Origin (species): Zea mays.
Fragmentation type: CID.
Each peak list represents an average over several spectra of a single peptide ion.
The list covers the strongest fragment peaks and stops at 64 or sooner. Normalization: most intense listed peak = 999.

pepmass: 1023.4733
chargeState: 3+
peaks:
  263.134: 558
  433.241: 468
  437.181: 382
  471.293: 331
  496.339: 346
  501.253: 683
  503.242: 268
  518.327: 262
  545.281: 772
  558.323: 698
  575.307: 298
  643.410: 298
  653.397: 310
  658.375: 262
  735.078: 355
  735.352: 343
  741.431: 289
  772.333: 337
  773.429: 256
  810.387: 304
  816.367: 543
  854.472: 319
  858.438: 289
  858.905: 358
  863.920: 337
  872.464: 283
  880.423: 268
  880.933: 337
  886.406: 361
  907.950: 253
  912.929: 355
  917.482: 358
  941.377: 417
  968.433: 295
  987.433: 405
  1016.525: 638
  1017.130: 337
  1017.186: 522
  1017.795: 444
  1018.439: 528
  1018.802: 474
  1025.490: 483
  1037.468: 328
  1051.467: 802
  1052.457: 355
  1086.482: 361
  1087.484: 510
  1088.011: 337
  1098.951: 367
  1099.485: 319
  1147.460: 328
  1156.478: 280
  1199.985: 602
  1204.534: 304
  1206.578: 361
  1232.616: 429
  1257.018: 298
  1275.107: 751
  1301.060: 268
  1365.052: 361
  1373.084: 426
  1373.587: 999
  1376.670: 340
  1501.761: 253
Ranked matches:
#1 PIIFSLSNPTSHSEC(+57.02)TAEQ(+0.98)AYTWSQGR (moderate)
#2 PIIFSLSNPTSHSEC(+57.02)TAEQAYTWSQ(+0.98)GR (very weak)
Taxon: Zea mays
Labelled peaks for the first candidate: 471.29 [b4]; 558.32 [b5]; 653.40 [b6-H2O]; 854.47 [b8-H2O]; 872.46 [b8]; 886.41 [b16++]; 912.93 [b17-H2O++]; 968.43 [y8]; 1017.80 [parent-NH3+++]; 1086.48 [b20++]; 1098.95 [y19++]; 1147.46 [y20-NH3++]; 1373.08 [y24++]; 1373.59 [y24++ M+1]